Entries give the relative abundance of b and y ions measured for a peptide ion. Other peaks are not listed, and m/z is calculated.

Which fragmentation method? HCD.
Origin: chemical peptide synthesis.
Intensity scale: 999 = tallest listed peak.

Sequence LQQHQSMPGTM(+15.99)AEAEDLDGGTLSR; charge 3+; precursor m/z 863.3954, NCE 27
175.119 120 y1
242.150 60 b2
262.151 70 y2
375.235 80 y3
476.283 70 y4
533.304 80 y5
554.764 60 b10^2
590.326 420 y6
628.282 100 b11^2
635.326 90 b5
663.800 110 b12^2
705.353 509 y7
722.358 130 b6
728.321 250 b13^2
740.833 80 y14^2
763.840 130 b14^2
818.437 320 y8
828.361 140 b15^2
853.398 999 b7
868.394 679 y17^2
885.875 80 b16^2
933.464 500 y9
999.930 60 b18^2
1007.473 110 b9
1041.459 50 y20^2
1062.506 450 y10
1108.520 90 b10
1133.543 629 y11
1255.556 60 b11
1262.586 190 y12
1333.623 140 y13

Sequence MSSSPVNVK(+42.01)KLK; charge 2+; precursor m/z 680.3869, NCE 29
147.113 160 y1
219.080 280 b2
260.197 90 y2
306.112 50 b3
388.292 90 y3
393.144 50 b4
484.319 639 y8^2
490.197 10 b5
527.835 340 y9^2
558.397 170 y4
571.351 360 y10^2
589.265 10 b6
614.867 390 y11^2
657.466 80 y5
771.509 260 y6
802.376 20 b8
870.577 90 y7
967.630 999 y8
972.482 20 b9
1054.662 170 y9
1141.694 260 y10
1213.661 50 b11
1228.726 170 y11

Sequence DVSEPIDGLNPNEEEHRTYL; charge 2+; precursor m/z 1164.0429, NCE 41
215.103 999 b2
302.135 350 b3
431.177 60 b4
528.230 40 b5
552.314 390 y4
644.302 110 y10^2
689.373 979 y5
818.416 350 y6
947.458 350 y7
1076.501 180 y8
1190.544 130 y9
1287.596 969 y10
1401.639 240 y11
1571.745 60 y13

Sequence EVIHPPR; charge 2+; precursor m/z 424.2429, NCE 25
175.119 70 y1
229.118 200 b2
253.645 330 y4^2
272.172 30 y2
310.187 200 y5^2
359.722 60 y6^2
369.224 999 y3
479.261 160 b4
506.283 350 y4
619.367 220 y5

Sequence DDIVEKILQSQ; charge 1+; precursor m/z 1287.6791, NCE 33
147.076 30 y1
231.061 40 b2
234.108 10 y2
344.145 739 b3
362.167 20 y3
443.214 549 b4
475.251 20 y4
572.256 519 b5
700.351 160 b6
716.430 130 y6
813.435 999 b7
845.473 70 y7
926.519 360 b8
944.541 20 y8
1054.578 100 b9
1141.610 30 b10

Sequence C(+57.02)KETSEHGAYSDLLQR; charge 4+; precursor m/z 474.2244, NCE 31
175.119 190 y1
208.634 80 y3^2
265.176 10 y4^2
289.133 70 b2
303.178 819 y2
416.262 999 y3
418.175 60 b3
436.682 40 b7^2
465.193 160 b8^2
500.711 330 b9^2
529.346 180 y4
582.243 220 b10^2
625.759 90 b11^2
644.373 60 y5
683.272 809 b12^2
739.814 60 b13^2
872.357 60 b7
1000.415 30 b9
1365.538 20 b12

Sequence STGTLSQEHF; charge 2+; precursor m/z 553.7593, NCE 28
166.086 30 y1
189.087 869 b2
246.108 50 b3
303.145 300 y2
347.156 240 b4
380.685 90 y6^2
431.209 50 y7^2
432.188 150 y3
459.719 70 y8^2
460.240 70 b5
471.220 30 b9^2
510.243 80 y9^2
560.246 140 y4
647.278 889 y5
760.362 470 y6
861.410 180 y7
918.432 999 y8
1019.479 20 y9

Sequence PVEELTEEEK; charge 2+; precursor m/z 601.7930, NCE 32
147.113 120 y1
197.128 599 b2
276.155 140 y2
326.171 230 b3
405.198 110 y3
455.214 220 b4
534.241 120 y4
568.298 60 b5
635.288 250 y5
669.345 30 b6
748.372 220 y6
798.388 20 b7
877.415 270 y7
927.431 30 b8
1006.458 999 y8
1105.526 350 y9

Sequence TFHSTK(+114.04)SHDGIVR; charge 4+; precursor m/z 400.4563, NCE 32
175.119 549 y1
249.123 60 b2
274.187 420 y2
348.693 230 y6^2
386.182 180 b3
387.271 150 y3
392.209 240 y7^2
444.293 999 y4
450.901 400 y11^3
499.923 130 y12^3
513.278 170 y8^2
559.320 899 y5
563.802 140 y9^2
607.318 250 y10^2
696.379 290 y6
783.411 529 y7